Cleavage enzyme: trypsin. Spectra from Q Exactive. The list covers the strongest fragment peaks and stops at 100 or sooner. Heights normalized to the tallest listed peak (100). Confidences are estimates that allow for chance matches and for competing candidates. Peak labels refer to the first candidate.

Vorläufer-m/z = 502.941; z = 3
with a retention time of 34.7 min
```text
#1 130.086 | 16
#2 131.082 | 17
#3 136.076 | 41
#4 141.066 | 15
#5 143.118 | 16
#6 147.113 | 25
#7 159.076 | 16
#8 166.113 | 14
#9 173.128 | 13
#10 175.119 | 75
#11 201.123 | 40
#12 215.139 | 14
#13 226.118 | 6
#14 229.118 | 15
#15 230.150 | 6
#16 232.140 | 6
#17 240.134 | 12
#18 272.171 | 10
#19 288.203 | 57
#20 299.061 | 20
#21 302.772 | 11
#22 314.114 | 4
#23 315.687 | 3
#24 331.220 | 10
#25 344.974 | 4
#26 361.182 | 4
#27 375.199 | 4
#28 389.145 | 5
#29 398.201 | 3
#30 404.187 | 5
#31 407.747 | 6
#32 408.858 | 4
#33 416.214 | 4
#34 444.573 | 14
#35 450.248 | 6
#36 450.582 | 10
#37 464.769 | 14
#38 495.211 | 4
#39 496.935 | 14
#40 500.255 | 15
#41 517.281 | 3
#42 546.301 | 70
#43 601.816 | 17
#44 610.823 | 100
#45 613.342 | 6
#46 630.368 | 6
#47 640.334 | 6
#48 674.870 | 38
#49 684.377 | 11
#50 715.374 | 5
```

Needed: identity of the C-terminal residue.
Arginine (R)

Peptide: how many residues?
13 residues in total.

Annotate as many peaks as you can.
131.082: a2, 136.076: immonium Y, 141.066: b2-H2O, 159.076: b2, 166.113: y2²⁺, 175.119: y1, 230.150: internal TK, 315.687: y5²⁺, 331.220: y2, 398.201: b4-H2O, 407.747: y7²⁺, 416.214: b4, 450.248: y11³⁺, 464.769: y8²⁺, 496.935: precursor-H2O³⁺, 500.255: y4-NH3, 517.281: y4, 546.301: y9²⁺, 601.816: y10-H2O²⁺, 610.823: y10²⁺, 613.342: y5-NH3, 630.368: y5, 674.870: y11²⁺, 684.377: y6-NH3

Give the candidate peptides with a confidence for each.
GTKEYNLALGERR, probability 99%